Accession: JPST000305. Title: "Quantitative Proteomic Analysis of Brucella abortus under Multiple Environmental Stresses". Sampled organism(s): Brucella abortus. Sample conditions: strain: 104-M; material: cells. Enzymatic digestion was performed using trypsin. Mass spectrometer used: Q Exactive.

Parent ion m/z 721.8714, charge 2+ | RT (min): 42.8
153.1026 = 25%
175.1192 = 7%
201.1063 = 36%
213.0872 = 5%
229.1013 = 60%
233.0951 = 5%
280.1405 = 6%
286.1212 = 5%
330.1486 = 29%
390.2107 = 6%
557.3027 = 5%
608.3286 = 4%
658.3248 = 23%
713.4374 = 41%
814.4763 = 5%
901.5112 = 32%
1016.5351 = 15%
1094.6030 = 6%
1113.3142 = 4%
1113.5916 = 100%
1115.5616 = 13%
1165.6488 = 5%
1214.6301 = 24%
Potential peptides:
* PMTPDSTPIIGGTR	very high
Mods: none; Molecular formula: C61H103N17O21S; Monoisotopic mass: 1441.7235 Da; Precursor mass error: +3.3 ppm; Protein match: D-amino acid dehydrogenase (dadA, Q579E2); Position in protein: 356-369; Species: Brucella abortus; Measured neutral mass: 1441.728 Da
Fragment assignments: y1 (175.1192), a2 (201.1063), internal-PD (213.0872), b2 (229.1013), internal-MT (233.0951), b3 (330.1486), y4 (390.2107), y11++ (557.3027), y7 (713.4374), y8 (814.4763), y9 (901.5112), y10 (1016.5351), y11 (1113.5916), y12 (1214.6301)